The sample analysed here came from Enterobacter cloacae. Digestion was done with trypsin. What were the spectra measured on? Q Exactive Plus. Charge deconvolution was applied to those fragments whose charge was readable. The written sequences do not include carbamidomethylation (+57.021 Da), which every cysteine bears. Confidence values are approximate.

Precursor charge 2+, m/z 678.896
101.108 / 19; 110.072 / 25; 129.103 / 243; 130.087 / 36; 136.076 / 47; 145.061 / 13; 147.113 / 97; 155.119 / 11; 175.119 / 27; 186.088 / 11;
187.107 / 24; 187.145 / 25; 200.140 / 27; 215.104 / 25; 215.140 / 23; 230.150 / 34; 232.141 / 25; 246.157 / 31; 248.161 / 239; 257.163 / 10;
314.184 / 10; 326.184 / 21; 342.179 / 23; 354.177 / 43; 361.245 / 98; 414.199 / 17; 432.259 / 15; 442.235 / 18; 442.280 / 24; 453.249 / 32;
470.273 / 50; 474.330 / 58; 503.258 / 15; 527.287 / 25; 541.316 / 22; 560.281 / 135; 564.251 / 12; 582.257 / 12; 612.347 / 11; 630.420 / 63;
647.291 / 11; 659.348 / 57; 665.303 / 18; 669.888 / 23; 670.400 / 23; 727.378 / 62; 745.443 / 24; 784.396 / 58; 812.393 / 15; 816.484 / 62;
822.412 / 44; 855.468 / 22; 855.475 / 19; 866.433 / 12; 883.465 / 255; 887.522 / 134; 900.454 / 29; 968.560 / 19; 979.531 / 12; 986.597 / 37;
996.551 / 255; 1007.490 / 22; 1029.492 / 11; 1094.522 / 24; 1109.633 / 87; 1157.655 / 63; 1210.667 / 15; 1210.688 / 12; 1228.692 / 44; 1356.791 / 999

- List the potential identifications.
  KAGNVAADGVIITK
Probability: 0.99

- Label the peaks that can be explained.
  1356.791 = prec, 883.465 = b10, 996.551 = b11, 129.103 = y1-H2O, 248.161 = y2, 887.522 = y9, 361.245 = y3, 147.113 = y1, 1109.633 = b12, 1157.655 = y12, 630.420 = y6, 816.484 = y8, 727.378 = b8, 784.396 = b9, 474.330 = y4, 470.273 = b5, 1228.692 = y13, 354.177 = b4-NH3, 986.597 = y10, 130.087 = y1-NH3, 230.150 = y2-H2O, 453.249 = b5-NH3, 200.140 = b2, 187.145 = internal-IT-CO, 442.280 = a5, 745.443 = y7, 342.179 = internal-AGNV, 669.888 = prec-H2O^2+, 215.140 = internal-IT, 855.468 = a10, 968.560 = a11, 101.108 = a1, 442.235 = b10^2+, 1210.688 = b13, 979.531 = b11-NH3, 866.433 = b10-NH3, 612.347 = b7, 257.163 = b3